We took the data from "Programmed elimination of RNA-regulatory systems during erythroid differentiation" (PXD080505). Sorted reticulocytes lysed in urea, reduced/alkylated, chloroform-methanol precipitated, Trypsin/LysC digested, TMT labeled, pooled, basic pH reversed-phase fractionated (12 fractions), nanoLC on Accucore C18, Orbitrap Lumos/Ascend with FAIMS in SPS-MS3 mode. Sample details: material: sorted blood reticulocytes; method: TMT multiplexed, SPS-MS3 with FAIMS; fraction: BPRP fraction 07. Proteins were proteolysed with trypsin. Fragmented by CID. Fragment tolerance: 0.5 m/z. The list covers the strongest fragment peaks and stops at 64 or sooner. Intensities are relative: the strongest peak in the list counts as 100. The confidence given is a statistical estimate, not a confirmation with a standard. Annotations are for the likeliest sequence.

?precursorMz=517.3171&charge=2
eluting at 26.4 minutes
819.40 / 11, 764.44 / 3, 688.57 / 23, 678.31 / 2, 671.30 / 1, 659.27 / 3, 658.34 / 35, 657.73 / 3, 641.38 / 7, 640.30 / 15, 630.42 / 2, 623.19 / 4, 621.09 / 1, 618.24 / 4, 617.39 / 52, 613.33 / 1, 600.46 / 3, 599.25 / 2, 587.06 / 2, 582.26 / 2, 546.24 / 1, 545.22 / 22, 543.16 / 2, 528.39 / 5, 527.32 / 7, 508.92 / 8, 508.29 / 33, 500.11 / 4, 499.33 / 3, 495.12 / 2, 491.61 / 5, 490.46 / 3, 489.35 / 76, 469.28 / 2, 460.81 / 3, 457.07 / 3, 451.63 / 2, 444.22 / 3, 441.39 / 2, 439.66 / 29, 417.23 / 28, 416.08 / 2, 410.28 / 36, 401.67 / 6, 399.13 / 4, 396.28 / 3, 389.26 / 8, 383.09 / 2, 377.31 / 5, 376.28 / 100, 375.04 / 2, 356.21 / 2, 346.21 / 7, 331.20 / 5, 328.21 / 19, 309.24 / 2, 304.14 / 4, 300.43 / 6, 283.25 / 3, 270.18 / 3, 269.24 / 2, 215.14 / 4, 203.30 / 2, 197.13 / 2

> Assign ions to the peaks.
376.28 = y1, 489.35 = y2, 617.39 = y3, 688.57 = y4, 819.40 = y5, 410.28 = y5²⁺, 460.81 = y6²⁺, 215.14 = b2, 346.21 = b3, 417.23 = b4, 545.22 = b5, 658.34 = b6, 600.46 = y3-NH3, 197.13 = b2-H2O, 328.21 = b3-H2O, 399.13 = b4-H2O, 527.32 = b5-H2O, 640.30 = b6-H2O, 389.26 = a4, 508.29 = parent-H2O²⁺, 377.31 = y1 M+1, 490.46 = y2 M+1, 546.24 = b5 M+1, 618.24 = y3 M+1, 659.27 = b6 M+1

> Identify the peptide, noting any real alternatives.
LTMAQLK[TMT6plex]
Conf.: almost certain

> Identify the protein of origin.
Signal recognition particle subunit SRP72 (SRP72, O76094, Homo sapiens), residues 377 to 383; the same sequence is also encoded elsewhere (other genes: 1).

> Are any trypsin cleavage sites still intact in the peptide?
Zero missed sites.

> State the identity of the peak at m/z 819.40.
Identity of m/z 819.40: y5 - the last 5 residues (MAQLK), charge 1+.